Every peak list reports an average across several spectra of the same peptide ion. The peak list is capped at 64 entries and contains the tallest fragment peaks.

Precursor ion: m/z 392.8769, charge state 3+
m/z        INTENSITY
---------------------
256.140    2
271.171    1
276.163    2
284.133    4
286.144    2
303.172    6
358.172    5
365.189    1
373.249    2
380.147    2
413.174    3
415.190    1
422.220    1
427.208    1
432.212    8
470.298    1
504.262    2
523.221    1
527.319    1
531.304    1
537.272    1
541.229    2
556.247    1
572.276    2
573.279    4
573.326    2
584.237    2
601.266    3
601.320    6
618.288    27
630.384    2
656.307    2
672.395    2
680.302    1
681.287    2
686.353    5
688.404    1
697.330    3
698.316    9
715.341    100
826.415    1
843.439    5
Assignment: SVFKPWEQR (near certain, 99%)
Calculated monoisotopic mass: 1175.6087 Da
Bond coverage: 5 of 8
Identified fragments:
y2 303.172
y3 432.212
y4 618.288
y5 715.341
y5++ 358.172
y6 843.439
y6++ 422.220
y2-NH3 286.144
y3-NH3 415.190
y4-NH3 601.266
y5-H2O 697.330
y5-NH3 698.316
int PW-CO 256.140
int FK 276.163
int PW 284.133
int PWE 413.174
int PWEQ 541.229

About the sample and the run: The sample derives from Zea mays. Precursor fragmentation: CID.